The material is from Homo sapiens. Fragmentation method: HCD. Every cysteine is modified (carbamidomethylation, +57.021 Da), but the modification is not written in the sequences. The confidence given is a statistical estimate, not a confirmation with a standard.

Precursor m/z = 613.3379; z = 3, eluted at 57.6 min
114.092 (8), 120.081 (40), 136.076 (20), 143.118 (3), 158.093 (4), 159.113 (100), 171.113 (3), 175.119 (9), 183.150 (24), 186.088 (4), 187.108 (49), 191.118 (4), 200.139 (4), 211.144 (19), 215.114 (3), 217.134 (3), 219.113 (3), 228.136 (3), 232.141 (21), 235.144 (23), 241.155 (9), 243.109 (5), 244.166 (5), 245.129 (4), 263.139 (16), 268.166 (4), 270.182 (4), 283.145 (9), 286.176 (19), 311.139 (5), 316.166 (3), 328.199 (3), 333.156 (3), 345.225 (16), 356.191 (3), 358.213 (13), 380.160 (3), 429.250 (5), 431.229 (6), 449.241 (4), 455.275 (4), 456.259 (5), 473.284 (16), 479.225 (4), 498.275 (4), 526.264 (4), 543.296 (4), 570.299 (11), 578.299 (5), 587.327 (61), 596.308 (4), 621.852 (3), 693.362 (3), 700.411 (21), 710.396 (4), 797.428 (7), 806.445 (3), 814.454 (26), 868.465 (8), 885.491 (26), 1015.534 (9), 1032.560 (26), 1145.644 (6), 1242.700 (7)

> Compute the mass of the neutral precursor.
Neutral mass: 1836.992 Da; formula: (m/z − 1.00728) × 3.

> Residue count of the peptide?
Length: 16 residues.

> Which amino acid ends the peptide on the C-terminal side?
That is arginine (R).

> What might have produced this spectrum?
1. SVVYFPLFANLNQLGR (confidence 99%)

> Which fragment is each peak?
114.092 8 ?
120.081 40 immonium F
136.076 20 immonium Y
143.118 3 int LG-CO
158.093 4 y1-NH3+
159.113 100 a2+
171.113 3 int LG
175.119 9 y1+
183.150 24 int PL-CO
186.088 4 int AN
187.108 49 b2+
191.118 4 int FA-CO
200.139 4 int NL-CO
211.144 19 int PL
215.114 3 y2-NH3+
217.134 3 int FP-CO
219.113 3 int FA
228.136 3 int NL
232.141 21 y2+
235.144 23 int VY-CO
241.155 9 ?
243.109 5 int NQ
244.166 5 ?
245.129 4 int FP
263.139 16 int VY
268.166 4 b3-H2O+
270.182 4 ?
283.145 9 int YF-CO
286.176 19 b3+
311.139 5 int YF
316.166 3 ?
328.199 3 y3-NH3+
333.156 3 int FAN
345.225 16 y3+
356.191 3 int LNQ
358.213 13 int FPL
380.160 3 ?
429.250 5 int PLFA
431.229 6 b4-H2O+
449.241 4 b4+
455.275 4 y4-H2O+
456.259 5 y4-NH3+
473.284 16 y4+
479.225 4 ?
498.275 4 ?
526.264 4 ?
543.296 4 int PLFAN
570.299 11 y5-NH3+
578.299 5 b5-H2O+
587.327 61 y5+
596.308 4 b5+
621.852 3 y11++
693.362 3 b6+
700.411 21 y6+
710.396 4 ?
797.428 7 y7-NH3+
806.445 3 b7+
814.454 26 y7+
868.465 8 y8-NH3+
885.491 26 y8+
1015.534 9 y9-NH3+
1032.560 26 y9+
1145.644 6 y10+
1242.700 7 y11+